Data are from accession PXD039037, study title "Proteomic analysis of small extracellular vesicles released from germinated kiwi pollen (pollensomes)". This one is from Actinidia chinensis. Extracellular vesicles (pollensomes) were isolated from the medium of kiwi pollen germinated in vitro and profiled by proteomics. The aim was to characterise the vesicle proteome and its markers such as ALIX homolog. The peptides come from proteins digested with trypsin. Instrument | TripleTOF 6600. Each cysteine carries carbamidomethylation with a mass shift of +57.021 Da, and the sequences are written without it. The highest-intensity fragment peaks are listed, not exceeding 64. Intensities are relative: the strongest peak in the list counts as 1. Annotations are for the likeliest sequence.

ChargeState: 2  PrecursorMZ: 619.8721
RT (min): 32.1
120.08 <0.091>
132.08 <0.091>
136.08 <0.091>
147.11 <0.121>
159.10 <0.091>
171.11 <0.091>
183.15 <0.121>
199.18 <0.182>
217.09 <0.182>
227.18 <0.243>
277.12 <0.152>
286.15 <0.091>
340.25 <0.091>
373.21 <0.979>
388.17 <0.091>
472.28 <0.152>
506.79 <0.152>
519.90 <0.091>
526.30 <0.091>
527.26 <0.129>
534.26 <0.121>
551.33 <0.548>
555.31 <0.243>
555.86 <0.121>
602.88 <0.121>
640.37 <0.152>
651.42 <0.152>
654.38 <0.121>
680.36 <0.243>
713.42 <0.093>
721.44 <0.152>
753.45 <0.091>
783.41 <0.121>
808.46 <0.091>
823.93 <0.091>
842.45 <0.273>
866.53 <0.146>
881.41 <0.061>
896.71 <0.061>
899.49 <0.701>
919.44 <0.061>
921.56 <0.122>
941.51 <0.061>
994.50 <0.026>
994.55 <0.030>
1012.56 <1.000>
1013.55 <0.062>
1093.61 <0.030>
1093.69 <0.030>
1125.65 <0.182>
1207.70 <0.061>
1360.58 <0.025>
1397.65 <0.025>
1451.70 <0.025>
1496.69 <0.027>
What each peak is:
  373.21 y3 +PEK
  472.28 y4 +V
  713.42 y6 +QI
  842.45 y7 +E
  899.49 y8 +G
  1012.56 y9 +I
  506.79 y9^2
  1125.65 y10 +L
  227.18 b2 +LL
  340.25 b3 +I
  654.38 b6 +GEQ
  866.53 b8 +IV
  994.55 y9-H2O
  199.18 a2
  171.11 internal-IG
Likeliest peptide: LLIGEQIVPEK
Reliability: 99%
Mods: none
Elemental formula: C57H99N13O17
Mass error: +1.2 ppm
Share of listed intensity explained: 50%
Protein: Proteasome assembly chaperone like (CEY00_Acc14114, A0A2R6QQV1)
Residues: 127-137
Organism: Actinidia chinensis
Observed mass: 1237.730 Da
Residues whose order the peaks leave open: P9-K11